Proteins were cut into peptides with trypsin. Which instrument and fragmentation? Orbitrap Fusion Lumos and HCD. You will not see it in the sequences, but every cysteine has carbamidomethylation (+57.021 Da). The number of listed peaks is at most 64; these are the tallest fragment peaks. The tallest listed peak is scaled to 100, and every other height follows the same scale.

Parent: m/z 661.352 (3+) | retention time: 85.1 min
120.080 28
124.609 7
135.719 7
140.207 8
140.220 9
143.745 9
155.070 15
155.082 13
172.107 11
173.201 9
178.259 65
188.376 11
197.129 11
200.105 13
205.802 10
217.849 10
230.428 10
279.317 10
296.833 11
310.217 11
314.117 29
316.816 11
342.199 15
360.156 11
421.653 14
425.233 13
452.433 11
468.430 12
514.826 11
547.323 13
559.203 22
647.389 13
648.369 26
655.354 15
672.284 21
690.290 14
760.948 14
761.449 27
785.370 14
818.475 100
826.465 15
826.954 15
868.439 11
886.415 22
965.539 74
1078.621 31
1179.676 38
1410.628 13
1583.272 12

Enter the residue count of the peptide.
Residues: 18.

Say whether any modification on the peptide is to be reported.
None to report.

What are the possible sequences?
QAMMDIITLFGLTANSKK
Assignment confidence: firm, 99%

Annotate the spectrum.
120.080 imm. F | 172.107 a2+ | 200.105 b2+ | 314.117 b3-NH3+ | 547.323 y5+ | 559.203 b5-H2O+ | 648.369 y6+ | 655.354 parent-H2O+++ | 672.284 b6-H2O+ | 690.290 b6+ | 760.948 y14++ | 761.449 y7+ | 785.370 b7-H2O+ | 818.475 y8+ | 826.465 y15++ | 886.415 b8-H2O+ | 965.539 y9+ | 1078.621 y10+ | 1179.676 y11+

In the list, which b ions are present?
b2 and b6.

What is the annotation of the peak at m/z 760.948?
At m/z 760.948 the ion is y14++, which denotes the last 14 residues (DIITLFGLTANSKK), charge 2+.

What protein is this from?
Carnitine O-palmitoyltransferase 1, liver isoform (Cpt1a, P97742), residues 756 to 773.